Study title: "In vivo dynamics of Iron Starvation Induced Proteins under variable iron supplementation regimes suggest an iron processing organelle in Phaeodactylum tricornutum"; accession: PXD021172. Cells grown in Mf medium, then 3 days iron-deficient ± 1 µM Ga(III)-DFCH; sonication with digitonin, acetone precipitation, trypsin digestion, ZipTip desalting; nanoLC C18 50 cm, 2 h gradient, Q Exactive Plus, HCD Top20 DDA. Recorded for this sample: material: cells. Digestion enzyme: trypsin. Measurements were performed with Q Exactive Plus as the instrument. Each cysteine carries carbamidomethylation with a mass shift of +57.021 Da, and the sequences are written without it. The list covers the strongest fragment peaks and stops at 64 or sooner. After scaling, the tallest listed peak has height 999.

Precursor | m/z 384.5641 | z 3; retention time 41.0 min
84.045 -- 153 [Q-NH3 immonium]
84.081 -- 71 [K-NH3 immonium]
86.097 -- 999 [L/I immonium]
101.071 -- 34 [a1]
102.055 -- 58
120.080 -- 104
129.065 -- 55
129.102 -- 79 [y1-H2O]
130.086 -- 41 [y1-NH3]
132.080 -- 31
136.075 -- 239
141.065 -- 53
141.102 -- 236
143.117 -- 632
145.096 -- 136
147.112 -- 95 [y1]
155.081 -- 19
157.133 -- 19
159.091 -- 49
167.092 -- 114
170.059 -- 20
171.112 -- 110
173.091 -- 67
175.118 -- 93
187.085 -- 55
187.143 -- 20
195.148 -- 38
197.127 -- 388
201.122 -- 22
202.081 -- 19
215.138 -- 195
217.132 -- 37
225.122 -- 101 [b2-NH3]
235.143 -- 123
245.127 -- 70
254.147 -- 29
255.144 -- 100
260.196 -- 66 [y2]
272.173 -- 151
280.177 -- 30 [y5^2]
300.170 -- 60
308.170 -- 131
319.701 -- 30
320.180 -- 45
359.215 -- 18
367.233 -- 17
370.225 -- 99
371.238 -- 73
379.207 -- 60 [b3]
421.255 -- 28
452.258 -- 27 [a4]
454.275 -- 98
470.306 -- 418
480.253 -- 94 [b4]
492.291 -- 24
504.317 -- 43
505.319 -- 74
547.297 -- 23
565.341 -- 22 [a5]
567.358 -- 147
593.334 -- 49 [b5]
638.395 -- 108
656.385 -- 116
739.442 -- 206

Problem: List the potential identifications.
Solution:
  QIHTLALDLK (probable)

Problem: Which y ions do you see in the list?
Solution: y1, y2 and y5.

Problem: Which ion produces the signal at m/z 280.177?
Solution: Identity of m/z 280.177: y5^2 - the last 5 residues (ALDLK), charge 2+.

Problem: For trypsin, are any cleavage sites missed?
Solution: No missed sites.

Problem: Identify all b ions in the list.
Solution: b3, b4 and b5.